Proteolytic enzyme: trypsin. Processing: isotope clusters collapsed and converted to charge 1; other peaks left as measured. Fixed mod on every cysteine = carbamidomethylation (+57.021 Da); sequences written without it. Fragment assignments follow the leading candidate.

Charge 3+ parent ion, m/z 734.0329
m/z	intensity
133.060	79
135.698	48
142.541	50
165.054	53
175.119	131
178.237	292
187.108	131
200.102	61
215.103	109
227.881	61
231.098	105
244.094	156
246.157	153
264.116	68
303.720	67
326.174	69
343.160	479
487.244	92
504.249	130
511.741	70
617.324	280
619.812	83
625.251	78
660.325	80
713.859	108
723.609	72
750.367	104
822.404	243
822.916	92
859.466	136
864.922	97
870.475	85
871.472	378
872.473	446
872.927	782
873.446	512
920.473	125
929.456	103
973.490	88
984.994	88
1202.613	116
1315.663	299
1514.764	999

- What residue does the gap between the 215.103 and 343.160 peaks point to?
  The gap is 128.057, which matches glutamine (Q), residue mass 128.059.

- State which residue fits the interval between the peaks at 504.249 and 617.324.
  It works out to 113.075, which fits leucine or isoleucine (L/I) (residue mass 113.084).

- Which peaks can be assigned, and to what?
  - 175.119: y1 +R
- 246.157: y2 +A
- 504.249: y4 +EE
- 617.324: y5 +L
- 859.466: y7 +NK
- 1315.663: y11
- 1514.764: y13 +AQ
- 822.404: y14(2+) +E
- 872.927: y15(2+) +T
- 929.456: y16(2+) +L
- 215.103: b2 +VD
- 343.160: b3 +Q
- 713.859: y12-17(2+)
- 920.473: y16-18(2+)
- 984.994: y17-17(2+)
- 187.108: a2
- 200.102: internal AQ
- 231.098: internal TE
- 244.094: internal DQ

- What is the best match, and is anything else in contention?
  VDQLTEAQNDLNNKLEEAR, 99%

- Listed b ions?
  b2 and b3.